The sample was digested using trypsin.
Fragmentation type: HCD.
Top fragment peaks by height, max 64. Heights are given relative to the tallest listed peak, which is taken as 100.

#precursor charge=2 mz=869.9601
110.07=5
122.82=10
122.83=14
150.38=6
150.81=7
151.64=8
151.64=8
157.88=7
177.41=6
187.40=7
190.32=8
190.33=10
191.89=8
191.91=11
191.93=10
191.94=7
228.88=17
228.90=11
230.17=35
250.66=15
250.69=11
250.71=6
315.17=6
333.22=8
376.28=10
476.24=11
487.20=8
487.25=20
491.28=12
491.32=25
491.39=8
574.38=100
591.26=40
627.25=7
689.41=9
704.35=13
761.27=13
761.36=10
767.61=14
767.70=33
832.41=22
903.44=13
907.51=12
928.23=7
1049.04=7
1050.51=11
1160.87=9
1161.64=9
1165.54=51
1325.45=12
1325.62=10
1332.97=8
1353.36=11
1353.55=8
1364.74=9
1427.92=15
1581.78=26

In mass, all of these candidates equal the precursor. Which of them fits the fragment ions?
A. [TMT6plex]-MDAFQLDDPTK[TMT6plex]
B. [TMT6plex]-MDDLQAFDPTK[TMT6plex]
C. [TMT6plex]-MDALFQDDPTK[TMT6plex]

Choice B, [TMT6plex]-MDDLQAFDPTK[TMT6plex]. Matched b and y ions stand at 6 for A, 11 for B and 6 for C.

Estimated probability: 0.99
Ions assigned: 376.28 -> y1+; 574.38 -> y3+; 689.41 -> y4+; 907.51 -> y6+; 476.24 -> b2+; 591.26 -> b3+; 704.35 -> b4+; 832.41 -> b5+; 903.44 -> b6+; 1050.51 -> b7+; 1165.54 -> b8+; 333.22 -> a1+; 230.17 -> whole tag